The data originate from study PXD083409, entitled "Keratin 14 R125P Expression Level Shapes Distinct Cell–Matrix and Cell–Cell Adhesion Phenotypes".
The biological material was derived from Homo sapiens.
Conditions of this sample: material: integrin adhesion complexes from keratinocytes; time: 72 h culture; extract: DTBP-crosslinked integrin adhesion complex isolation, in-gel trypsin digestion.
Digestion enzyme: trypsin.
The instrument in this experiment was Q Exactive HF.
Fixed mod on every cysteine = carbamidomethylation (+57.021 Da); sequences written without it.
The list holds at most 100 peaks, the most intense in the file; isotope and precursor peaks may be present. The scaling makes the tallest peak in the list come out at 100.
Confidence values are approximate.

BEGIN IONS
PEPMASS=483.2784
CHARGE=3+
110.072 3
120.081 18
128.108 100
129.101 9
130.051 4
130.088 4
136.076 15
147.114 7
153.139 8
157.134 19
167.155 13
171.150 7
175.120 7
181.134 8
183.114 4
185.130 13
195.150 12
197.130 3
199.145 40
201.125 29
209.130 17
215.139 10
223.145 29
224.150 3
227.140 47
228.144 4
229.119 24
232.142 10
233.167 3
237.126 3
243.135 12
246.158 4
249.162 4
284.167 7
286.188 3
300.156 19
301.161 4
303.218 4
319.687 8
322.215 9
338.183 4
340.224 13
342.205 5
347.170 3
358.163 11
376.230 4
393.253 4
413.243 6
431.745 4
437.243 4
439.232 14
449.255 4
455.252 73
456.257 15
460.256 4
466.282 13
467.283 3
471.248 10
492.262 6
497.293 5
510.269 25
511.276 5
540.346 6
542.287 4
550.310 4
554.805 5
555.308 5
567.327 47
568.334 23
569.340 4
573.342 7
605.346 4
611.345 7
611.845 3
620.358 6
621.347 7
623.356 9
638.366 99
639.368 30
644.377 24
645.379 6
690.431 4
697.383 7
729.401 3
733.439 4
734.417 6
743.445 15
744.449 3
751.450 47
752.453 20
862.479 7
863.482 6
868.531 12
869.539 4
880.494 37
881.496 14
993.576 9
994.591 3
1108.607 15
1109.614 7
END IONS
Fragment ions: 128.108 = a1, 638.366 = y5, 455.252 = b4, 567.327 = y4, 227.140 = b2, 751.450 = y6, 199.145 = a2, 880.494 = y7, 639.368 = y5 iso1, 201.125 = int. LD-CO, 229.119 = int. LD, 568.334 = y4 iso1, 752.453 = y6 iso1, 157.134 = int. AL-CO, 300.156 = int. ALD, 209.130 = b2-H2O, 136.076 = imm. Y, 1108.607 = y9, 456.257 = b4 iso1, 881.496 = y7 iso1, 185.130 = int. AL, 466.282 = y3, 340.224 = b3, 243.135 = int. IE, 358.163 = int. DIE, 215.139 = int. IE-CO, 471.248 = int. LDIE, 993.576 = y8, 129.101 = y1-H2O, 322.215 = b3-H2O, 319.687 = y5^2+, 147.114 = y1, 611.345 = y10^2+, 1109.614 = y9 iso1, 284.167 = y4^2+, 862.479 = y7-H2O, 697.383 = b6, 734.417 = y6-NH3, 620.358 = y5-H2O, 413.243 = int. ALDI, 492.262 = int. ATYR, 863.482 = y7-H2O iso1, 342.205 = int. LDI, 497.293 = y8^2+, 554.805 = y9^2+, 555.308 = y9^2+ iso1, 228.144 = b2 iso1, 376.230 = y6^2+, 301.161 = int. ALD iso1, 303.218 = y2, 733.439 = y6-H2O, 569.340 = y4 iso2, 130.088 = y1-NH3, 449.255 = y3-NH3, 431.745 = y7-H2O^2+, 437.243 = b4-H2O, 467.283 = y3 iso1, 611.845 = y10^2+ iso1, 286.188 = y2-NH3
Ranking: {"[Acetyl]-LALDIEIATYRK": "strong, 90%"}
Molecular formula: C66H110N16O20; Calculated mass: 1446.8082 Da; Matched intensity: 76%; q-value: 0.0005; Order not shown by the fragments: L1-A2